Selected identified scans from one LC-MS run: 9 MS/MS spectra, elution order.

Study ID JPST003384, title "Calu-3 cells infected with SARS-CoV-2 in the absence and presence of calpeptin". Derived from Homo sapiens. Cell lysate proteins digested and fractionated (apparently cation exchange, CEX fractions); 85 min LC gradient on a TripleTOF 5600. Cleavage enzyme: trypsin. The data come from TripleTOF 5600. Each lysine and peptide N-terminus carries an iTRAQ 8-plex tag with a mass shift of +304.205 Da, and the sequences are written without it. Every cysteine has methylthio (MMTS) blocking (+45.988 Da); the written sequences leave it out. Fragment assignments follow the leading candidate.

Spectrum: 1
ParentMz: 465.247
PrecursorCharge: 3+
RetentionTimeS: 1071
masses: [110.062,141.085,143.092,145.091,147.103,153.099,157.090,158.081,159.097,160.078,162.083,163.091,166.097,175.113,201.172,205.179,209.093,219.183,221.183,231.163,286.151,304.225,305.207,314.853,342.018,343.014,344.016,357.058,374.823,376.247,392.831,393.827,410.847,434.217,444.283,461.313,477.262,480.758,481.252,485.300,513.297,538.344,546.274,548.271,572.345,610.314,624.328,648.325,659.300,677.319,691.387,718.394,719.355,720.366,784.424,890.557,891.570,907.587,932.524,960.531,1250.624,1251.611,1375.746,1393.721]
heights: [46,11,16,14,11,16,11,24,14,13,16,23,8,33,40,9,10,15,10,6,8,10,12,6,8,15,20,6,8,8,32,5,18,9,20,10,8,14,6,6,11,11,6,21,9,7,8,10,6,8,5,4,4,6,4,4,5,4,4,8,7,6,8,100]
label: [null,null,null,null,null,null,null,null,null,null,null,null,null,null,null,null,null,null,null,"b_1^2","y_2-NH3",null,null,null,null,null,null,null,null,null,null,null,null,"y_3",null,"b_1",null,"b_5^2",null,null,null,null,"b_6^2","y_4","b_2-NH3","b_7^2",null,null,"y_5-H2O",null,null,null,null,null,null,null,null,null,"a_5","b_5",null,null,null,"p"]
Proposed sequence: RQQENMQR, 0.90
Formula: C48[13C]7H96N21[15N]O18S
Cleavages seen: 5 of 7

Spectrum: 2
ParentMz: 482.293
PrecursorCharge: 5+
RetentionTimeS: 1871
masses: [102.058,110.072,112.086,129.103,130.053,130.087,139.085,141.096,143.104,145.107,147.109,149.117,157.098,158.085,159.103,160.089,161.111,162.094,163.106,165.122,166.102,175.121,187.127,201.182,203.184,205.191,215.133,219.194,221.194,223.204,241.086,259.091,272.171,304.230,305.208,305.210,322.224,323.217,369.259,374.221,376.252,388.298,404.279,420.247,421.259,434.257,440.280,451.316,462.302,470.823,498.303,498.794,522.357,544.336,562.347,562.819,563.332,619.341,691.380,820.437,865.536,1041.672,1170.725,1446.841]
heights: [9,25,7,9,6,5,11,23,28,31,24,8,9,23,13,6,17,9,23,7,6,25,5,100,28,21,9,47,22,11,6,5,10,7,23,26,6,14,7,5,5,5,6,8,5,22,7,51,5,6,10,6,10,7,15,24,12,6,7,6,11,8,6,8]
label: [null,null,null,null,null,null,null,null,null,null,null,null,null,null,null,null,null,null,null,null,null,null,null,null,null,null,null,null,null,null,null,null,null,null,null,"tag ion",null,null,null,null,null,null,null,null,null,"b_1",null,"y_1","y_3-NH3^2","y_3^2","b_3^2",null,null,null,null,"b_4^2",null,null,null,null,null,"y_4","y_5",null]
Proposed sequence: EKEELETGKK, 0.90
Formula: C78[13C]28H183N25[15N]4O32
Cleavages seen: 7 of 9

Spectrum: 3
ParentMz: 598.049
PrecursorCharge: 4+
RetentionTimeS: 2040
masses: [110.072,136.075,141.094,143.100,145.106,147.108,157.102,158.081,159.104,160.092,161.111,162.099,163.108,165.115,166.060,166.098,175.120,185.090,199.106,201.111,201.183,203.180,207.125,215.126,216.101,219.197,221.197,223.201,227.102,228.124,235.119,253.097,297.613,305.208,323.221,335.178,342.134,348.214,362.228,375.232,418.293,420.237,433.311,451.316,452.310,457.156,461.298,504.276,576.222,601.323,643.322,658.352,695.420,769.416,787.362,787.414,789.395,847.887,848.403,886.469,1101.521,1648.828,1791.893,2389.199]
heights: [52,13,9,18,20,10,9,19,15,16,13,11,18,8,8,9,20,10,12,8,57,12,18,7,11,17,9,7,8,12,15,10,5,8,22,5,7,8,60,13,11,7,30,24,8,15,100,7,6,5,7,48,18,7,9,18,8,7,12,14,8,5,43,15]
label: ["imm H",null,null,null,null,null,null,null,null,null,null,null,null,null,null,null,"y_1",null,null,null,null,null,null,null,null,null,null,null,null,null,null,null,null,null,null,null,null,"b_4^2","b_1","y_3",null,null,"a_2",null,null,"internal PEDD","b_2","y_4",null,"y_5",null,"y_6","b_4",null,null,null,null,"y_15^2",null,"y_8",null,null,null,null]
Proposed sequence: GVPHPEDDHSQVEGPESLR, 0.99
Formula: C94[13C]7H157N30[15N]O36
Cleavages seen: 9 of 18

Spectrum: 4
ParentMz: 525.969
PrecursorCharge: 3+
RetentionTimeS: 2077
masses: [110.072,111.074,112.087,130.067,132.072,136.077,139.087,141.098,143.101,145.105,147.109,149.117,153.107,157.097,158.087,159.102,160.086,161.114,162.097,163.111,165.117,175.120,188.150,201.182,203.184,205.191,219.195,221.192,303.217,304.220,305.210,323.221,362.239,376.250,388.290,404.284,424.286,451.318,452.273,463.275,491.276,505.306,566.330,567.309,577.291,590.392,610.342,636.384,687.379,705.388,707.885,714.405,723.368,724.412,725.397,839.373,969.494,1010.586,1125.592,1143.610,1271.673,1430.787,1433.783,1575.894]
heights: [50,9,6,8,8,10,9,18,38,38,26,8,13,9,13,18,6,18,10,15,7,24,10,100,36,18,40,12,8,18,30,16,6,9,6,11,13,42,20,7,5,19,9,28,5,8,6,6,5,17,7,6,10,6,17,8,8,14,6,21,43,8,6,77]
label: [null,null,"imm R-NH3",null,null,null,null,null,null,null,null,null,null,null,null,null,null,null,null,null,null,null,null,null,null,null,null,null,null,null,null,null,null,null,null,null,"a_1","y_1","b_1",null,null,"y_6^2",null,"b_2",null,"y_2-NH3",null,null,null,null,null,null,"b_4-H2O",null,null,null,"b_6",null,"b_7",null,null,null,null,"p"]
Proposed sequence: FDSSLDRK, 0.90
Formula: C55[13C]14H114N18[15N]2O21
Cleavages seen: 4 of 7

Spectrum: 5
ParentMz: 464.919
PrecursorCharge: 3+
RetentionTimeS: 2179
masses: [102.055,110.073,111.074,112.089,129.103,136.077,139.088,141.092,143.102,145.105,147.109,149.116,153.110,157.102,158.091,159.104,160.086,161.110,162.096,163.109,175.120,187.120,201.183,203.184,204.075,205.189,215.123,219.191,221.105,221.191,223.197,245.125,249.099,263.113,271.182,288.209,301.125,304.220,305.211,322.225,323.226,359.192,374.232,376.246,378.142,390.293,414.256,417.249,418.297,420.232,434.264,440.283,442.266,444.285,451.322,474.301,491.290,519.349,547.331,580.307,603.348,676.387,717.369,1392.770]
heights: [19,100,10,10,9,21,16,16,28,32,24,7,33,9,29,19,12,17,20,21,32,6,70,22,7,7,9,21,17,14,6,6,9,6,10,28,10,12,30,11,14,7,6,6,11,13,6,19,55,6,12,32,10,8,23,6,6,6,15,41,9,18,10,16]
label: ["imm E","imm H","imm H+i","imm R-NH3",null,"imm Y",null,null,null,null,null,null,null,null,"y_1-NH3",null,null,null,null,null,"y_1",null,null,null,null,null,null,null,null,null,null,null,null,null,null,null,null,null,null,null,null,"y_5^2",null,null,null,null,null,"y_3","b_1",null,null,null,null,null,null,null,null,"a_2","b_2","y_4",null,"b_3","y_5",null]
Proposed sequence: LEEHYELR, 0.99
Formula: C55[13C]7H97N16[15N]O19
Cleavages seen: 6 of 7

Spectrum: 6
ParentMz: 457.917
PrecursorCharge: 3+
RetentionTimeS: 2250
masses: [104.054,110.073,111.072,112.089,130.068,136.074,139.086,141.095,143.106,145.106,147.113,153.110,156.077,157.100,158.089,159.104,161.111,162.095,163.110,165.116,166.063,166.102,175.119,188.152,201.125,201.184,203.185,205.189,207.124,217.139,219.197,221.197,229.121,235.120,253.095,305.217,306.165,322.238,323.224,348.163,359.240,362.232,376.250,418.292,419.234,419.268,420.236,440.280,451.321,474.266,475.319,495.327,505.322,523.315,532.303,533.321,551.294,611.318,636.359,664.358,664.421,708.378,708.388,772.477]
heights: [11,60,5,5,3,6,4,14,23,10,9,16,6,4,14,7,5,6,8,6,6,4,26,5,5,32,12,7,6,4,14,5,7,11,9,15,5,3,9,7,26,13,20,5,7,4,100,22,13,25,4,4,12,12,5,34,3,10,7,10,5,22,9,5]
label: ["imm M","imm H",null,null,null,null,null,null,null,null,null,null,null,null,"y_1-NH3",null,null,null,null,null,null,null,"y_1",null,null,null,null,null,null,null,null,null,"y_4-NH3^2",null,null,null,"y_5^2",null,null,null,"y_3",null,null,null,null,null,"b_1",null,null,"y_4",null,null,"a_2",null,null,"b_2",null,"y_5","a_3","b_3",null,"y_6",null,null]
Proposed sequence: DLMPHDLAR, 0.99
Formula: C52[13C]7H98N17[15N]O17S
Cleavages seen: 7 of 8

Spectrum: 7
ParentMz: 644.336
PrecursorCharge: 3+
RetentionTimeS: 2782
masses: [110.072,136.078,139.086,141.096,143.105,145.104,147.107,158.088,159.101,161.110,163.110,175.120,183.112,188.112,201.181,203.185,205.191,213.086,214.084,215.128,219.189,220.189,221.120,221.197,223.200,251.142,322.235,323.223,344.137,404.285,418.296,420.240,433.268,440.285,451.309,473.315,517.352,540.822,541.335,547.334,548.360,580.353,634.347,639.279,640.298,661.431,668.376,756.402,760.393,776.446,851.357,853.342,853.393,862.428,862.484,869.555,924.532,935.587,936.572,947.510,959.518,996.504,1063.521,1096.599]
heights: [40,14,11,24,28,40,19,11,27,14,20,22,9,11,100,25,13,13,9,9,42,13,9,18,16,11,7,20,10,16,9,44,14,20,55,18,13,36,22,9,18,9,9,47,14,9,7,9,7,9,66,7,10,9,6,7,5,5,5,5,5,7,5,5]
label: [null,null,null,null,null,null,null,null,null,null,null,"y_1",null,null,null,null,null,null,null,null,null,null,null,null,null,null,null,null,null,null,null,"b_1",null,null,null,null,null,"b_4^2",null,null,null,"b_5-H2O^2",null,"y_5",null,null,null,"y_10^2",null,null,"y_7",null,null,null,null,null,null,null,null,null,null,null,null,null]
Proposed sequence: DKLDPDMALCR, 0.90
Formula: C67[13C]14H139N21[15N]2O24S3
Cleavages seen: 4 of 10

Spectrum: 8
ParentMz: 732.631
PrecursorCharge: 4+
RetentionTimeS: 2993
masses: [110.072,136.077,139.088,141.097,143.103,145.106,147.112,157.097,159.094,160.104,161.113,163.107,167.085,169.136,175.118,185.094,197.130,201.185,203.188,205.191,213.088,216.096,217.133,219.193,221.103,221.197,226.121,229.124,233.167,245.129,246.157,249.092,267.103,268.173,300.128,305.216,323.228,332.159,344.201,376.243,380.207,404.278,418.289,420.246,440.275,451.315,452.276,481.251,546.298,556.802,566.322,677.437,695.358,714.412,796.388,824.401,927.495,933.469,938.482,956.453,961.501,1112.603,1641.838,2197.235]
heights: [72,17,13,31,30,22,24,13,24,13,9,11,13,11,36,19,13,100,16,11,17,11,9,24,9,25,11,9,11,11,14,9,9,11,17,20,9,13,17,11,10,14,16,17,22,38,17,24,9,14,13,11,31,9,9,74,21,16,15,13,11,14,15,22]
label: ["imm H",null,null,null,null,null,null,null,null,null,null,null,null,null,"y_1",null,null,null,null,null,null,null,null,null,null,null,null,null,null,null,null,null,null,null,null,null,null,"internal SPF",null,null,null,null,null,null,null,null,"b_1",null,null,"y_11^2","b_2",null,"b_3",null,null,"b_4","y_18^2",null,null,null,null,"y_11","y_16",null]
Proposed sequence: FNEEHIPDSPFVVPVASPSGDARR, 0.90
Formula: C123[13C]7H199N36[15N]O40
Cleavages seen: 8 of 23

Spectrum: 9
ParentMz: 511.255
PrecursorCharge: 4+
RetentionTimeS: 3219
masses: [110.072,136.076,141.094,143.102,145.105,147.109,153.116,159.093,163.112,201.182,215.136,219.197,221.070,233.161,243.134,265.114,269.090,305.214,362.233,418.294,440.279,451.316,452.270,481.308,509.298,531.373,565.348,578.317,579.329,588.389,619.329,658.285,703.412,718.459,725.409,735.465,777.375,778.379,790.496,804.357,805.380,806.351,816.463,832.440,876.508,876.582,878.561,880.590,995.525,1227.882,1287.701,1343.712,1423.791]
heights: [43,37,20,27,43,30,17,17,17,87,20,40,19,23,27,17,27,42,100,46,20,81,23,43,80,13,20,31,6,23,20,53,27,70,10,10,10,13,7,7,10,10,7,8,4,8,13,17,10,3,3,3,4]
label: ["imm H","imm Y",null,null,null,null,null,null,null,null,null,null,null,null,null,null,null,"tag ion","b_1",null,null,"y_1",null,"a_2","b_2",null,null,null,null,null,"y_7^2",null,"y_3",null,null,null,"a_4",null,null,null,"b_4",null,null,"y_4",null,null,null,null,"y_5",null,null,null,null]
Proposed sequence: GFCFLEYEDHK, 0.99
Formula: C79[13C]14H136N20[15N]2O25S2
Cleavages seen: 7 of 10